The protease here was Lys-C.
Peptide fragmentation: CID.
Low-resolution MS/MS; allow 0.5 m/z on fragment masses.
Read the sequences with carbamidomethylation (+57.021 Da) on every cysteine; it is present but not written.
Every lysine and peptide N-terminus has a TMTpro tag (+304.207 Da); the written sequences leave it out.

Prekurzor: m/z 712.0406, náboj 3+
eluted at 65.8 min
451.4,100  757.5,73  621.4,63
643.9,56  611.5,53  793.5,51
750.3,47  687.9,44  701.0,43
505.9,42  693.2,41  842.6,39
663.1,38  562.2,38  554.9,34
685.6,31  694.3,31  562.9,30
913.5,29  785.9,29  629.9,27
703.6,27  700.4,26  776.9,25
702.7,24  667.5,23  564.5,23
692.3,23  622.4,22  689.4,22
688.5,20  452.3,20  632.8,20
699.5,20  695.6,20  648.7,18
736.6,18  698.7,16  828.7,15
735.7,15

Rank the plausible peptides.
{"S(+79.97)QELHELYEGLK": "99%"}

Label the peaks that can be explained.
y1 +K 451.4, y2 +L 564.5, y3 +G 621.4, y4 +E 750.3, y5 +Y 913.5, y9++ 703.6, b6++ 554.9, b7++ +L 611.5, b8++ +Y 693.2, b9++ +E 757.5, b10++ +G 785.9, b6-H3PO4++ 505.9, b8-H3PO4++ 643.9, b10-H2O++ 776.9, b11-H3PO4++ 793.5, b11++ or b4 842.6, y1 13C 452.3, y3 13C 622.4

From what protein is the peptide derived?
Pyridoxal kinase (Pdxk, Q8K183), residues 59 to 70.